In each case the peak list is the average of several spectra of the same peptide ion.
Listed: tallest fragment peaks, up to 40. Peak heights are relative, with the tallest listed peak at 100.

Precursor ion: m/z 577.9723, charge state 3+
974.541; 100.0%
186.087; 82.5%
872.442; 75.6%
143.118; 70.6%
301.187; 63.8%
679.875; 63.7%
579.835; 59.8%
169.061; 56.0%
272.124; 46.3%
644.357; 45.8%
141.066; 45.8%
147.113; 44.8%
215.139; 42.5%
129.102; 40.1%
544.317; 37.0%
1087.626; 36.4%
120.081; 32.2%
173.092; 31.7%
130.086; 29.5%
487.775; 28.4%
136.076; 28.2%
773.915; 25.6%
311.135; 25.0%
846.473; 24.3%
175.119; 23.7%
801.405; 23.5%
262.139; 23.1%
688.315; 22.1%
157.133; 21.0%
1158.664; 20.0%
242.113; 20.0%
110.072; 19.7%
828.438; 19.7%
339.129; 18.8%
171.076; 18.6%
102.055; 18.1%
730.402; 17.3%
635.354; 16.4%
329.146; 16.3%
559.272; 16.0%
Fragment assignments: {"974.541": "y9", "186.087": "b2", "679.875": "y13^2+", "579.835": "y11^2+", "169.061": "b2-NH3", "272.124": "AEA internal", "644.357": "y12^2+", "147.113": "y1", "129.102": "y1-H2O", "544.317": "y10^2+", "1087.626": "y10", "120.081": "immonium F", "173.092": "TA internal", "130.086": "y1-NH3", "487.775": "y9^2+", "773.915": "y15^2+", "262.139": "y2", "1158.664": "y11", "102.055": "immonium E", "730.402": "y14^2+", "635.354": "y12-H2O^2+"}
Ranking:
1. ANSTAEALGALRPAFDK	0.99
Molecular formula: C75H122N22O25
Theoretical neutral mass: 1730.8951 Da
Matched intensity: 59%
Cleavages seen: 9 of 16
Protein: Acetyl-CoA acetyltransferase (atoB, P76461)

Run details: Taxon: Escherichia coli. Fragmentation | HCD.